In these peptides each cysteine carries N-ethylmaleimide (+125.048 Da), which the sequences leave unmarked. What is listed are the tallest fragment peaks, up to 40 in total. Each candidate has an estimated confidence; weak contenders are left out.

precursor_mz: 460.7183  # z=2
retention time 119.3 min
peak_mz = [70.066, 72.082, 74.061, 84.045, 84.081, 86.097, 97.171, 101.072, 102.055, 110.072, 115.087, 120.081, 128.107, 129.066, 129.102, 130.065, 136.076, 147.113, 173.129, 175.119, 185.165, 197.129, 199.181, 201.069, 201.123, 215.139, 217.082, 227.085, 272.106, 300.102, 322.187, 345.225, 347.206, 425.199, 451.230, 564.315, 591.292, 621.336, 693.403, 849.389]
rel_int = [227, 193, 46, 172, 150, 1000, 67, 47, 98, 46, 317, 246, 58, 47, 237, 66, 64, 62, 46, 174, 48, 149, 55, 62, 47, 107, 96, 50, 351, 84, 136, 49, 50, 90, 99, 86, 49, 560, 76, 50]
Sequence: ACGLEFR
Assignment confidence: 99%
PTMs: only the fixed ones; Chemical formula: C40H61N11O12S; Theoretical neutral mass: 919.4222 Da; Share of listed intensity explained: 56%; Bonds covered: 6 of 6
Annotation: 86.097 -> imm(L/I); 621.336 -> y5; 272.106 -> a2; 120.081 -> imm(F); 175.119 -> y1; 84.045 -> imm(E-H2O); 322.187 -> y2; 451.230 -> y3; 102.055 -> imm(E); 425.199 -> y6++; 564.315 -> y4; 300.102 -> b2; 849.389 -> y6

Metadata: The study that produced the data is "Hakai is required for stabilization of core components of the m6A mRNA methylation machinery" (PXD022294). The sample was obtained from Drosophila melanogaster. Sample conditions: strain: S2R+; material: cells; genotype: control knockdown (lacZ dsRNA). The peptides come from proteins digested with trypsin. The peptide ions were fragmented by HCD; the mass spectrometer was Q Exactive Plus.